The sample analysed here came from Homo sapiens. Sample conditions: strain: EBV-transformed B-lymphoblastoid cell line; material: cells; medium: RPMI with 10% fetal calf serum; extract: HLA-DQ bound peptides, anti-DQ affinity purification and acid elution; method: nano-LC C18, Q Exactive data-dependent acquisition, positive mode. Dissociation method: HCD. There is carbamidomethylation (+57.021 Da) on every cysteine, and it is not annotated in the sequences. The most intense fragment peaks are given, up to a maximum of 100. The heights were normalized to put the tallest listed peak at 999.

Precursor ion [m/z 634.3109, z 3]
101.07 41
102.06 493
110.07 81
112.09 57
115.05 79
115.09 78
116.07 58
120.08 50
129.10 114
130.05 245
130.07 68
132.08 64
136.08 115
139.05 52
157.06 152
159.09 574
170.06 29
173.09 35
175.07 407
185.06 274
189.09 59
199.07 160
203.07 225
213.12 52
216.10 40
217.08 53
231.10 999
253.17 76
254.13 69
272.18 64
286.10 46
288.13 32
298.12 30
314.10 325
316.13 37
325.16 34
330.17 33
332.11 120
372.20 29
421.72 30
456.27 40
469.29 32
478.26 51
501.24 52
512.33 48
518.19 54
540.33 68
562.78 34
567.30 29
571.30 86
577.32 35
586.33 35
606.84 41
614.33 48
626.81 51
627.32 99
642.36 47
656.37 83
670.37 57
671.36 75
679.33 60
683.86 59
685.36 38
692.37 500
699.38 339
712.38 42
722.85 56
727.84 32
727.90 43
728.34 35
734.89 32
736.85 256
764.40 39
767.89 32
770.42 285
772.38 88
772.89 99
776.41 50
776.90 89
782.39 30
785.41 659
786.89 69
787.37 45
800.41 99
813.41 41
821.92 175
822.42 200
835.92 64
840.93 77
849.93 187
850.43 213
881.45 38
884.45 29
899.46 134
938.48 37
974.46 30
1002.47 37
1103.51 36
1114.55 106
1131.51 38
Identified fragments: [(231.10, "y2"), (330.17, "y3"), (642.36, "y6"), (699.38, "y7"), (770.42, "y8"), (899.46, "y9"), (1114.55, "y11"), (692.37, "y13++"), (785.41, "y14++"), (849.93, "y15++"), (203.07, "b2"), (332.11, "b3"), (518.19, "b4"), (787.37, "b6"), (1002.47, "b8"), (1131.51, "b9"), (736.85, "b13++"), (835.92, "b15++"), (884.45, "b16++"), (881.45, "y9-H2O"), (627.32, "y12-NH3++"), (683.86, "y13-NH3++"), (776.41, "y14-H2O++"), (776.90, "y14-NH3++"), (840.93, "y15-H2O++"), (185.06, "b2-H2O"), (314.10, "b3-H2O"), (727.84, "b13-H2O++"), (728.34, "b13-NH3++"), (175.07, "a2"), (1103.51, "a9"), (115.05, "int(GG)"), (189.09, "int(SE-CO)"), (199.07, "int(SE-H2O)"), (216.10, "int(SQ)"), (217.08, "int(SE)"), (288.13, "int(EW-CO)"), (298.12, "int(EW-H2O)"), (316.13, "int(EW)"), (372.20, "int(RSQ)"), (456.27, "int(WIR)"), (501.24, "int(RSQE)"), (101.07, "imm. Q"), (102.06, "imm. E"), (112.09, "imm. R-NH3"), (159.09, "imm. W"), (850.43, "y15++ iso1")]
First choice: DSEWIRSQEAGGRVVPD
Reliability: 99%
Elemental formula: C80H125N25O29
Calculated monoisotopic mass: 1899.9075 Da
Bonds covered: 12 of 16
Protein: CD151 antigen (CD151, P48509)
Position in protein: 166-182
Taxon: Homo sapiens
Precursor neutral mass: 1899.911 Da
Order not fixed by the main ion series: D1-S2, I5-R6, S7-Q8, G12-R13